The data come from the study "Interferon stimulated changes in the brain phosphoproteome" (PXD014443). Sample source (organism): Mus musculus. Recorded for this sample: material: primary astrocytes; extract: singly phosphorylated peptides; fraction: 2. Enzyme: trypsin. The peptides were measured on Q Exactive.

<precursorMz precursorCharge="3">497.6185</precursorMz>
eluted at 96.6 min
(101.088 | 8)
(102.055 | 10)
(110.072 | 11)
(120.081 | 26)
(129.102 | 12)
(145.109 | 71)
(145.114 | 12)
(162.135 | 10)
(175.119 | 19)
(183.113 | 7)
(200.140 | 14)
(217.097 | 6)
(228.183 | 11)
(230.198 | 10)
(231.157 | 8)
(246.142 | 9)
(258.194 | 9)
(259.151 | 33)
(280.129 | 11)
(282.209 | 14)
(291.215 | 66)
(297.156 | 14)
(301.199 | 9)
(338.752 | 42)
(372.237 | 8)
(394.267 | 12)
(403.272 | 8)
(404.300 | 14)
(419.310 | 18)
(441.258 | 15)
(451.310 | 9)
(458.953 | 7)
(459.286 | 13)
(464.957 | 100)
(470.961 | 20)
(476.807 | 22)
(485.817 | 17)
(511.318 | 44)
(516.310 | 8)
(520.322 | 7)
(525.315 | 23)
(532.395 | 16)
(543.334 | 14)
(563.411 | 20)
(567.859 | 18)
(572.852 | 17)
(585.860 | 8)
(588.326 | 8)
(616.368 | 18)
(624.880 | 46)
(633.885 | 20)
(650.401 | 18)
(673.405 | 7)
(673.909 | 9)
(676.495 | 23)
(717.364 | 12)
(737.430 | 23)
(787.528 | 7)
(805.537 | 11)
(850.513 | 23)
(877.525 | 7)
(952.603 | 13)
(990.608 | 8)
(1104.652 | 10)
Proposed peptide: [+144.1021]-NLS[+79.9663]FEIK[+144.1021]K[+144.1021]
Confidence: almost certain, 99%
Also possible: none
Mods: an iTRAQ 4-plex tag on the N-terminus, phosphorylation on S3, an iTRAQ 4-plex tag on K7 and an iTRAQ 4-plex tag on K8
Elemental formula: C57[13C]9H112N14[15N]3O19P
Calculated monoisotopic mass: 1489.8271 Da
Error: +4.4 ppm
Matched intensity: 52%
Cleavages seen: 7 of 7
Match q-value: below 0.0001
Species: Mus musculus
Observed mass: 1489.834 Da
Order taken from the database: none
Explained peaks:
- 102.055: Imm-E
- 120.081: Imm-F
- 145.109: tag ion
- 231.157: a1
- 259.151: b1
- 282.209: y2 2+
- 291.215: y1
- 338.752: y3 2+
- 372.237: b2
- 394.267: y4-H2O 2+
- 403.272: y4 2+
- 441.258: b3-H3PO4
- 464.957: precursor-H3PO4 3+
- 476.807: y5 2+
- 511.318: y6-H3PO4 2+
- 563.411: y2
- 567.859: y7-H3PO4 2+
- 588.326: b4-H3PO4
- 676.495: y3
- 717.364: b5-H3PO4
- 787.528: y4-H2O
- 805.537: y4
- 952.603: y5